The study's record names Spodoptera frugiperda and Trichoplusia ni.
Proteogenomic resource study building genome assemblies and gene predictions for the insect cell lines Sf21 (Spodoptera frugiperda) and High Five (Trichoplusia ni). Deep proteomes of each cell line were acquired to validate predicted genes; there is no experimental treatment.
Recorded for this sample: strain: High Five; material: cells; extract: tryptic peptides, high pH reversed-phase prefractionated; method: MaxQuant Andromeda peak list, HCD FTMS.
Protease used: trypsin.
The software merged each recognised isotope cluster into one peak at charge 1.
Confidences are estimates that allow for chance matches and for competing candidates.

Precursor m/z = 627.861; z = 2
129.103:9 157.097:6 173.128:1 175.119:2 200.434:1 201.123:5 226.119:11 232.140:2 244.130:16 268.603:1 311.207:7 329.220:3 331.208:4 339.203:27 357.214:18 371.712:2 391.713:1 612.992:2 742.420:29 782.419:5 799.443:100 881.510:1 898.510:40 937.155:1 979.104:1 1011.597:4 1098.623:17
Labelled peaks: {"799.443": "y_8", "898.510": "y_9", "742.420": "y_7", "339.203": "b_3-18", "357.214": "b_3", "1098.623": "y_11", "244.130": "b_2", "226.119": "b_2-18", "129.103": "a_1", "157.097": "b_1", "782.419": "y_8-17", "201.123": "internal-SL", "1011.597": "y_10", "331.208": "y_3", "329.220": "a_3", "371.712": "y_7(2+)", "232.140": "y_2", "175.119": "y_1", "173.128": "internal-SL-28", "391.713": "y_8-17(2+)"}
Candidate: [Carbamyl]-ISLVGPNSIVGR - 0.85; another sequence or form - 0.15
Mods: carbamylation on the N-terminus
Matched intensity: 95%
Cleavages seen: 8 of 11
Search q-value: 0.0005
Source protein: Superoxide dismutase [Cu-Zn] (LOC113505811, A0A7E5WV88)
Residues: 104-115
Organism: Trichoplusia ni
Observed mass: 1253.707 Da
Order not fixed by the main ion series: P6-I9